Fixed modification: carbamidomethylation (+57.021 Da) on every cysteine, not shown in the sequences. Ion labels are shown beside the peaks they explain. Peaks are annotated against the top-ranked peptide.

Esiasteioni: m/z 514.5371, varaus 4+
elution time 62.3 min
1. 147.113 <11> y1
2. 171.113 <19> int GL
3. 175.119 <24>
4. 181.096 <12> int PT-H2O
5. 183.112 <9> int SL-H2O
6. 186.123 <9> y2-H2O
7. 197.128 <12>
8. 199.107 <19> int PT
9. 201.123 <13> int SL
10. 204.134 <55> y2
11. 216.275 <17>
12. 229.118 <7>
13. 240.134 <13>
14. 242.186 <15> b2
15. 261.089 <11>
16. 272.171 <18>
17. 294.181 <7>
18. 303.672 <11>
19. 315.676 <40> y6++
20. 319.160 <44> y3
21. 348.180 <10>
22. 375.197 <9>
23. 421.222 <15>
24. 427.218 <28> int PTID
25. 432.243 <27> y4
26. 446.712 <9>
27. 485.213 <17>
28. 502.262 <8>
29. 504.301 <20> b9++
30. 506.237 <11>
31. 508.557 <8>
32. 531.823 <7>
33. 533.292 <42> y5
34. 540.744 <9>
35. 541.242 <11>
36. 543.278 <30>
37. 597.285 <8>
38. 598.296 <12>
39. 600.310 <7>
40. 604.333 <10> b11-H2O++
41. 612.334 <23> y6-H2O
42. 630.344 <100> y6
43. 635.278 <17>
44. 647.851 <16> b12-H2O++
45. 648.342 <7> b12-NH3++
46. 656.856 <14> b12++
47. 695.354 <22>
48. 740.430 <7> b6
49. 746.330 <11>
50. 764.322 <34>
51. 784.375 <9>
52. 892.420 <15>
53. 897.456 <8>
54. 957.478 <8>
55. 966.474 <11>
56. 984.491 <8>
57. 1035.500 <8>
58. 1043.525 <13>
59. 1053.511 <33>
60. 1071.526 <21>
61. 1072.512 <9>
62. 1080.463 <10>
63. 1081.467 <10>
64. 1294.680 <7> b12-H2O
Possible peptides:
1) IKNIDRPGLMSSLPTIDGK 99%
Mods: none | Chemical formula: C89H155N25O28S | Precursor error: -0.1 ppm | Precursor neutral mass: 2054.119 Da
Probably mixed in: LDEKMELLGMKEEMAER (4+), giving 175.119 is y1 | 229.118 is b2 | 375.197 is y3 | 506.237 is y4 | 635.278 is y5 | 764.322 is y6 | 892.420 is y7

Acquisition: The sample was sourced from Streptococcus mutans serotype C. Sample details: material: cytoplasmic membrane; medium: Terleckyj defined medium; genotype: wild type. The protease here was trypsin. Run on Q Exactive HF.